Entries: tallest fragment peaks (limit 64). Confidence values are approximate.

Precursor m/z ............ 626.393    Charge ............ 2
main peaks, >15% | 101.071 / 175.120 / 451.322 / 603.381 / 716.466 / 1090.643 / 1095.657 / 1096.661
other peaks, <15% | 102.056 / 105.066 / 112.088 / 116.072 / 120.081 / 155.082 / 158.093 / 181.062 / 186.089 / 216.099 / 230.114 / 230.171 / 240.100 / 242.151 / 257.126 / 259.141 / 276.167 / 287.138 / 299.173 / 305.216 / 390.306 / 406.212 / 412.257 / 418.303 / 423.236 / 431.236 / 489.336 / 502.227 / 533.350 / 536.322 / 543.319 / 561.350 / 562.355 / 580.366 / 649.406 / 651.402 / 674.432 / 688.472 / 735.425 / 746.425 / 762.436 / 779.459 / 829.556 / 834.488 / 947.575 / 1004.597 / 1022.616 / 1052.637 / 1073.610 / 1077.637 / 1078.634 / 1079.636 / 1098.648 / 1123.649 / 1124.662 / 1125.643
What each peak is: y1 (175.12), y2 (276.17), y3 (423.24), y4 (536.32), y5 (649.41), y7 (834.49), b1 (418.30), b2 (489.34), b3 (603.38), b4 (716.47), b5 (829.56), y1-17 (158.09), y2-17 (259.14), y3-17 (406.21), y6-17 (746.43), a1 (390.31), a4 (688.47), internal-ANI (299.17), internal-ANIL (412.26), Imm-R-17 (112.09), Imm-F (120.08), intact tag (305.22)
Candidate: (tmtpro)-LANILFTR
Match confidence: confident
Other possibilities: none in contention
Modified residues: a TMTpro tag on the N-terminus
Molecular formula: C52[13C]7H99N13[15N]2O14
Theoretical neutral mass: 1250.7671 Da
Intensity explained: 31%
Neutral mass: 1250.771 Da
Order not fixed by the main ion series: none

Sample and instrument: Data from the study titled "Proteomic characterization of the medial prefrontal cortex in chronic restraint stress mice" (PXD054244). Species of origin: Mus musculus. Conditions of this sample: material: medial prefrontal cortex. The digestion used trypsin. The spectra were recorded on Orbitrap Fusion Lumos.